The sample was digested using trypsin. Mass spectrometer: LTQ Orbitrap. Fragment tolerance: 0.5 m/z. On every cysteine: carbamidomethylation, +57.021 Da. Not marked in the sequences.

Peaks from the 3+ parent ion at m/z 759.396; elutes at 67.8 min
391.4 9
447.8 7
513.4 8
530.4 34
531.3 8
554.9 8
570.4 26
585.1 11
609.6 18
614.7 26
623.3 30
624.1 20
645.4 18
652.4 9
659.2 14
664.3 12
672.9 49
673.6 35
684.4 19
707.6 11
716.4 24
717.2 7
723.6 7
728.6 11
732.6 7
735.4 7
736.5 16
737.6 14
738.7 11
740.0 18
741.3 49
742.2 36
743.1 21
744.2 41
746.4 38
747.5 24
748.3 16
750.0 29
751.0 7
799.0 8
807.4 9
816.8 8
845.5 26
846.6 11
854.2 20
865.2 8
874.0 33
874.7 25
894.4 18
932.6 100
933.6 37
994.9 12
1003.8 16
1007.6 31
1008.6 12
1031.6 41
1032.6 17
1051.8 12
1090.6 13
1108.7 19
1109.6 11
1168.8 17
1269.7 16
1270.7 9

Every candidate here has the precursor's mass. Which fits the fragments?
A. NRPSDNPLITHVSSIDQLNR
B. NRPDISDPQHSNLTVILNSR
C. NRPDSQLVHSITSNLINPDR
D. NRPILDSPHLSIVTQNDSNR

A, which is NRPSDNPLITHVSSIDQLNR. Compare the matched b and y ions: 26 for A, 8 for B, 6 for C and 6 for D.

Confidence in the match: 0.99
Ions assigned: 530.4 (y4) | 645.4 (y5) | 845.5 (y7) | 932.6 (y8) | 1031.6 (y9) | 1168.8 (y10) | 585.1 (y10++) | 1269.7 (y11) | 854.2 (y15++) | 1003.8 (y18++) | 570.4 (b5) | 684.4 (b6) | 391.4 (b7++) | 894.4 (b8) | 447.8 (b8++) | 1007.6 (b9) | 1108.7 (b10) | 554.9 (b10++) | 623.3 (b11++) | 672.9 (b12++) | 816.8 (b15++) | 874.0 (b16++) | 1051.8 (b19++) | 513.4 (y4-NH3) | 707.6 (b13-H2O++) | 865.2 (b16-H2O++) | 994.9 (b18++ or y18-H2O++) | 531.3 (y4 13C) | 846.6 (y7 13C) | 933.6 (y8 13C) | 1008.6 (b9 13C) | 1032.6 (y9 13C) | 1109.6 (b10 13C) | 1270.7 (y11 13C)